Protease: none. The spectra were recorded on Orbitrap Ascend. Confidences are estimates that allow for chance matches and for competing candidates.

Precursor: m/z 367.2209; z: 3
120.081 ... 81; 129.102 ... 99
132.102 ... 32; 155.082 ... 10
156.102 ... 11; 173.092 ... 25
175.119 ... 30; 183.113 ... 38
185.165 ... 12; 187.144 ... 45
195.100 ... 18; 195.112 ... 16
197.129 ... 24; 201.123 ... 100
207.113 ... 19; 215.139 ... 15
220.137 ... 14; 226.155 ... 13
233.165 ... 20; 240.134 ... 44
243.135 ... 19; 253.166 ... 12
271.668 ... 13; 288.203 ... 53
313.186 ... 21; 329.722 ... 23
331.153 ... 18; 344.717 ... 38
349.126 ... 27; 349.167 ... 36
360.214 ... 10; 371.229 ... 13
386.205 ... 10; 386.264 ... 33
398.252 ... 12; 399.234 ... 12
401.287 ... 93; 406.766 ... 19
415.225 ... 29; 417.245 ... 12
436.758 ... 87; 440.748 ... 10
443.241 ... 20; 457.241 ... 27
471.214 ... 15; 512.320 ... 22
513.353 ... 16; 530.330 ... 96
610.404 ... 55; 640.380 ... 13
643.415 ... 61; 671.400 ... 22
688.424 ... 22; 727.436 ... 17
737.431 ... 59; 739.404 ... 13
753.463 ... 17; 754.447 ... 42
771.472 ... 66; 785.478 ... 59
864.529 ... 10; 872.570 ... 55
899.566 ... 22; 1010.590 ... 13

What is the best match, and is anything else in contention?
AEKQLELRL
Estimated confidence: highly likely

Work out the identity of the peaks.
132.102	y1
173.092	a2
288.203	y2
386.205	int EKQ
399.234	int ELR
401.287	y3
457.241	b4
512.320	y4-H2O
530.330	y4
643.415	y5
753.463	y6-H2O
754.447	y6-NH3
771.472	y6
899.566	y7

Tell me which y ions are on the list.
y1, y2, y3, y4, y5, y6 and y7.

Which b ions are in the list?
b4.